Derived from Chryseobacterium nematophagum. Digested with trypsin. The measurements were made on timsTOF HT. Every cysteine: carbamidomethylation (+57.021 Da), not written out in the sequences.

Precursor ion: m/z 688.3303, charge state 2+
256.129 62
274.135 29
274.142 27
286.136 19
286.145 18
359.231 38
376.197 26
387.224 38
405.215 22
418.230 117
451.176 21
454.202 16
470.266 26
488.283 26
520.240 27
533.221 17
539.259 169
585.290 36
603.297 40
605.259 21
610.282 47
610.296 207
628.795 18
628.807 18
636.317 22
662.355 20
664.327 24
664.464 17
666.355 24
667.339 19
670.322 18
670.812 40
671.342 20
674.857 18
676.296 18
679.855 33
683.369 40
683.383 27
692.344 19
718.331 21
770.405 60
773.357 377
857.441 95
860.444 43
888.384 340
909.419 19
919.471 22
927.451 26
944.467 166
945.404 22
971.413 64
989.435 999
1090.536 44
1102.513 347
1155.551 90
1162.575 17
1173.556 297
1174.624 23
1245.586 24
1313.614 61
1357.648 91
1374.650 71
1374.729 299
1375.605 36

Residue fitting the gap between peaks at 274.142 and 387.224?
Delta = 113.082; match: leucine or isoleucine (L/I) (residue mass 113.084).

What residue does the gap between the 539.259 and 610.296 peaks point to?
The difference is 71.037, which corresponds to alanine (A), residue mass 71.037.

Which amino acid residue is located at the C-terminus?
R, arginine.

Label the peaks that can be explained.
376.197: y3 +NSR, 539.259: y4 +Y, 610.296: y5 +A, 773.357: y6 +Y, 888.384: y7 +D, 989.435: y8 +T, 1102.513: y9 +I, 1173.556: y10 +A, 274.142: b3 +TTA, 387.224: b4 +I, 603.297: b6 +TD, 971.413: y8-H2O, 1155.551: y10-H2O, 628.795: y11-H2O^2, 256.129: b3-H2O, 470.266: b5-H2O, 585.290: b6-H2O, 359.231: a4

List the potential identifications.
TTAITDYAYNSR
Certainty: secure

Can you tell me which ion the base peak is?
The ion y8 accounts for m/z 989.435: the last 8 residues (TDYAYNSR), charge 1+.

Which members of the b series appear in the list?
b3, b4 and b6.

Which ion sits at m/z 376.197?
The peak at m/z 376.197 is assigned to y3, which represents the last 3 residues (NSR), charge 1+.